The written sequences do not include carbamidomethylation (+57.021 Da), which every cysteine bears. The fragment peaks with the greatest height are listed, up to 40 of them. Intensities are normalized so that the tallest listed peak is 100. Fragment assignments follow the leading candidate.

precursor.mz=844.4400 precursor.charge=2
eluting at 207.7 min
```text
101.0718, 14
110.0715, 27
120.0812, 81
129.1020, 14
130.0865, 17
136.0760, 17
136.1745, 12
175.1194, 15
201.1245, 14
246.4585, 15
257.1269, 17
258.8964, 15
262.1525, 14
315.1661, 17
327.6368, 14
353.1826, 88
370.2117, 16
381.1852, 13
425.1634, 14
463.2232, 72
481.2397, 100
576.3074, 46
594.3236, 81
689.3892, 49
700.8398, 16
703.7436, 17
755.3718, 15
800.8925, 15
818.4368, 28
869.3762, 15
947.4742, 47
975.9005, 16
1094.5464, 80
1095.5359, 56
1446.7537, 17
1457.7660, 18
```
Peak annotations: 175.12 [y1 +R], 262.15 [y2 +S], 463.22 [y4 +SN], 576.31 [y5 +L], 689.39 [y6 +I], 818.44 [y7 +E], 947.47 [y8 +E], 1094.55 [y9 +F], 353.18 [b3 +[Gln->pyro-Glu]-QIQ], 481.24 [b4 +Q], 594.32 [b5 +L], 1095.54 [b9-NH3], 201.12 [internal-LS], 315.17 [internal-LSN], 101.07 [immonium Q], 120.08 [immonium F]
Call: [Gln->pyro-Glu]-QIQQLFEEILSNSR
Confidence in the match: confident
Matched intensity: 72%
Cleavages seen: 10 of 13
Protein match: F-box only protein 33 (FBXO33, Q7Z6M2)
Location: 237-250
Observed mass: 1686.865 Da
Residues whose order the peaks leave open: Q1-Q3, S11-N12

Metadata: The sample was obtained from Homo sapiens. Sample conditions: material: prostate tissue, formalin-fixed paraffin-embedded; method: Super-SILAC spike-in standard, SAX fractionation, Q Exactive; extract: whole cell protein extract, FASP digest. Digest: trypsin. Ions fragmented via HCD.